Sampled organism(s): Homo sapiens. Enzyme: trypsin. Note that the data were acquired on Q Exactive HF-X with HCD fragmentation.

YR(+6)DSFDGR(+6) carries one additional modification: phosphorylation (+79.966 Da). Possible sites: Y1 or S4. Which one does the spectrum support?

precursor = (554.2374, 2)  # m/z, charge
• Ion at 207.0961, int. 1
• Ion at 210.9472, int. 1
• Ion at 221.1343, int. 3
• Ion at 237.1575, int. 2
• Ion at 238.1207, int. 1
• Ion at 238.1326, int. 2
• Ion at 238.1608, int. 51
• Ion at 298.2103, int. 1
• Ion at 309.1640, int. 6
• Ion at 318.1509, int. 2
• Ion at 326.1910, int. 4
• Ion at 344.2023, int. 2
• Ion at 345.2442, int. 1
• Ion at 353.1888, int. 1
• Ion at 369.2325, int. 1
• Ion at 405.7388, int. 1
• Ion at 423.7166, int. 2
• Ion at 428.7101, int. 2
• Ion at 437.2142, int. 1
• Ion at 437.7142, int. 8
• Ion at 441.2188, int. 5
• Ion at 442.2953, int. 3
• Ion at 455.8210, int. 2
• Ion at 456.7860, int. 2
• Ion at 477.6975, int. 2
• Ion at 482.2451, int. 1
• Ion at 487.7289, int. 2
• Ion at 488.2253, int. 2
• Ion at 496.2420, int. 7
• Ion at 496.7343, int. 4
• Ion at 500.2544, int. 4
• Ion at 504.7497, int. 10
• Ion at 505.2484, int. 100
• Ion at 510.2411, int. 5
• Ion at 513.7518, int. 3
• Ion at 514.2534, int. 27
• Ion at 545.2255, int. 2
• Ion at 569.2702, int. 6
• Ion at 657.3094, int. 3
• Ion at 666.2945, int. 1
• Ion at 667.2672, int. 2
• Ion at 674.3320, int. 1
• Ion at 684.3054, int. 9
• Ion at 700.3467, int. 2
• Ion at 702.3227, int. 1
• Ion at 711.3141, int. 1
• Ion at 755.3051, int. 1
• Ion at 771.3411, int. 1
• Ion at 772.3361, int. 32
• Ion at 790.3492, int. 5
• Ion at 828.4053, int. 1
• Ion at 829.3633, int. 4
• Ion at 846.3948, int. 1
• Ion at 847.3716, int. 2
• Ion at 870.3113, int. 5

S4 is the modified position, so the peptide reads YR(+6)DS(ph)FDGR(+6). Placement on S4 fits b2 at 326.1910 and b3 at 441.2188; placement on Y1 does not.

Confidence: very strong
Fragment matches:
m/z 505.2484: precursor-H3PO4(2+)
m/z 238.1608: y2
m/z 772.3361: b6-H3PO4
m/z 684.3054: y6-H3PO4
m/z 309.1640: b2-NH3
m/z 569.2702: y5-H3PO4
m/z 510.2411: b4-H3PO4
m/z 870.3113: b6
m/z 441.2188: b3
m/z 500.2544: y4
m/z 829.3633: b7-H3PO4
m/z 326.1910: b2
m/z 657.3094: b5-H3PO4
m/z 221.1343: y2-NH3
m/z 545.2255: precursor-H2O(2+)
m/z 423.7166: y7-H3PO4(2+)
m/z 353.1888: y3
m/z 482.2451: y4-H2O